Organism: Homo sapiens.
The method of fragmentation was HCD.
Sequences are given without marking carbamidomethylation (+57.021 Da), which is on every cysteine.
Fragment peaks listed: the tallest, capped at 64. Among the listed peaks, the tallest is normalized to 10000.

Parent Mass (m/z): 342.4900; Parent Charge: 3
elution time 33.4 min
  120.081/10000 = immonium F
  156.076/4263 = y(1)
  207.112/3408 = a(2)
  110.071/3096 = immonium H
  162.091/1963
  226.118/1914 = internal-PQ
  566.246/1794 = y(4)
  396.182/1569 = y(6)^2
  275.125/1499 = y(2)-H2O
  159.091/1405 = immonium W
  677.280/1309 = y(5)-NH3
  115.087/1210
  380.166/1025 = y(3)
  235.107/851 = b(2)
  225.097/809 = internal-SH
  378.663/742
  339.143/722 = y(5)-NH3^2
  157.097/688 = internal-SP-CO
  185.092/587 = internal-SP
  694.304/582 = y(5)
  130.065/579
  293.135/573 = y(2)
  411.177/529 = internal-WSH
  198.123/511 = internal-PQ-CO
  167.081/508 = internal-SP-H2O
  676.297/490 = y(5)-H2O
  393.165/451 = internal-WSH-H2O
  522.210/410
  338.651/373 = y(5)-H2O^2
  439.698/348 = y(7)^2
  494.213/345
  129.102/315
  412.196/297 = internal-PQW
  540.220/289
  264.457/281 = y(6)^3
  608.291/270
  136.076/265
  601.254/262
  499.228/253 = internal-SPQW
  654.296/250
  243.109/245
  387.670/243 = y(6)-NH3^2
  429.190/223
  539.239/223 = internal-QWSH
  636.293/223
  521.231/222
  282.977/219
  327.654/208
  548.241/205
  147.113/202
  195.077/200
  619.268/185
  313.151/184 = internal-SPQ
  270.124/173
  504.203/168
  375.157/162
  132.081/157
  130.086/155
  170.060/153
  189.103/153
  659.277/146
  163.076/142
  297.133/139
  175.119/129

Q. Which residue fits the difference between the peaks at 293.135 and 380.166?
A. Peak-to-peak difference 87.031; matches serine (S), residue mass 87.032.

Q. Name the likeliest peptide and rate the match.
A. FSPQWSHH (secure)